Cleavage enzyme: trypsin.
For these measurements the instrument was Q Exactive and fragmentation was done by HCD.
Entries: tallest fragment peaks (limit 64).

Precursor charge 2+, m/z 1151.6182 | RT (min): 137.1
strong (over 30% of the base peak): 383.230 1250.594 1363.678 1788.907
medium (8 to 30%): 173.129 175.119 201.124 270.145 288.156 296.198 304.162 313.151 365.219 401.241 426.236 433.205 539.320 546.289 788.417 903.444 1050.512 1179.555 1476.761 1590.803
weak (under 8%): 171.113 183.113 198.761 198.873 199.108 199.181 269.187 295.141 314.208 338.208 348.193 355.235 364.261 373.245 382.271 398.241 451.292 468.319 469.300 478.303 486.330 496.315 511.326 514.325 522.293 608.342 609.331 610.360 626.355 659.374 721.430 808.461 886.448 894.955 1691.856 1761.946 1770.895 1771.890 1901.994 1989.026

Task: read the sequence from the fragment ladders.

Neutral precursor mass: 2301.222 Da, from m/z 1151.6182 at charge 2+.

y series | from C-terminus | start H2O + H+ (19.018):
y1 175.119: +156.101 = R
y2 304.162: +129.043 = E
y3 433.205: +129.043 = E
y4 546.289: +113.084 = L/I
y5 659.374: +113.085 = L/I
y6 788.417: +129.043 = E
y7 903.444: +115.027 = D
y8 1050.512: +147.068 = F
y9 1179.555: +129.043 = E
y10 1250.594: +71.039 = A
y11 1363.678: +113.084 = L/I
y12 1476.761: +113.083 = L/I
y13 1590.803: +114.042 = N
y14 1691.856: +101.053 = T
y15 1788.907: +97.051 = P
y16 1901.994: +113.087 = L/I
y17 1989.026: +87.032 = S
Step from the final y ion to the whole peptide (MH+): 313.20 = a stretch that the mass alone does not identify

b ions in order from the N-terminus, measured from a proton (1.007):
b2 201.124: +200.117 = a mass that would fit L/I + S, or T + V
b3 314.208: +113.084 = L/I
b4 401.241: +87.033 = S
b5 514.325: +113.084 = L/I

The steps fix <200.117>LSLPTNLLAEFDELLEER, where a mass stands for residues that they leave open. Read L as L or I.

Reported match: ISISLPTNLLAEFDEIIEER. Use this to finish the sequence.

IS accounts for the 200.117 gap (calc. 200.116).
Whole peptide: calculated 2301.210 Da, measured 2301.222.

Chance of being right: 0.99
Marked peaks:
ion	m/z
int PT-CO	171.113
a2	173.129
y1	175.119
b2-H2O	183.113
int PT	199.108
b2	201.124
int SIS-H2O	270.145
int SIS	288.156
int PTN-H2O	295.141
b3-H2O	296.198
y2	304.162
int PTN	313.151
b3	314.208
a4	373.245
b4-H2O	383.230
b4	401.241
int LPTN	426.236
y3	433.205
a5	486.330
b5-H2O	496.315
b5	514.325
int PTNLL	539.320
y4	546.289
int PTNLLA	610.360
y5	659.374
y6	788.417
b8-H2O	808.461
y15-NH3(2+)	886.448
y15(2+)	894.955
y7	903.444
y8	1050.512
y9	1179.555
y10	1250.594
y11	1363.678
y12	1476.761
y13	1590.803
y14	1691.856
y15-H2O	1770.895
y15-NH3	1771.890
y15	1788.907
y16	1901.994
y17	1989.026